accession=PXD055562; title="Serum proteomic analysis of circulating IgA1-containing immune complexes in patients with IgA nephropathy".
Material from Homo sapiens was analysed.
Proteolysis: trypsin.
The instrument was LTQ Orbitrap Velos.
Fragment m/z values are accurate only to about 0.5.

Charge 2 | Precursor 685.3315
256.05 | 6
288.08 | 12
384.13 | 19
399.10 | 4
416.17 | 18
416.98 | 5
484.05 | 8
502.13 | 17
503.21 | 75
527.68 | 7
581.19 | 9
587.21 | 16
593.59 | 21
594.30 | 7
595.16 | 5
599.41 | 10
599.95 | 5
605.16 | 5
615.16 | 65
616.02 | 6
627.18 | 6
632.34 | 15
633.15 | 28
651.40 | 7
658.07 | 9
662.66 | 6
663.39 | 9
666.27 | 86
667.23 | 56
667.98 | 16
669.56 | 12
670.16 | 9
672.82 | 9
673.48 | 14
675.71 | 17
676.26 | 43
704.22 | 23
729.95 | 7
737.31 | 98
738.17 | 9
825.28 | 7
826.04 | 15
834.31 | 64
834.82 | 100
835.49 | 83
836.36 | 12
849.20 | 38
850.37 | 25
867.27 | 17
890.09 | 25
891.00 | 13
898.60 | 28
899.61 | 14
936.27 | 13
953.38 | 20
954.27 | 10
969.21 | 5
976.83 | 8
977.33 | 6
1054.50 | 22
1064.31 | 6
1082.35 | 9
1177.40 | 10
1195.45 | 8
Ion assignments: 737.31 (y6); 666.27 (y5); 503.21 (y4); 615.16 (b5-H2O); 676.26 (precursor-H2O 2+); 849.20 (b7-H2O); 633.15 (b5); 850.37 (y7); 704.22 (b6); 1054.50 (y9); 953.38 (y8); 416.17 (y3); 502.13 (b4-H2O); 867.27 (b7); 936.27 (b8-H2O); 288.08 (y2 or a2); 1177.40 (b10-H2O); 738.17 (y6 iso1); 1082.35 (b9); 1195.45 (b10); 527.68 (y9 2+); 1064.31 (b9-H2O); 616.02 (b5-H2O iso1); 605.16 (a5); 399.10 (b3-H2O)
Putative peptide: EWTCIAYSQLR
Reliability: secure, 99%
Modified residues: none
Formula: C61H92N16O18S
Calculated monoisotopic mass: 1368.6496 Da
Share of listed intensity explained: 49%
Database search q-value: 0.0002
Stretches of unproven order: E1-W2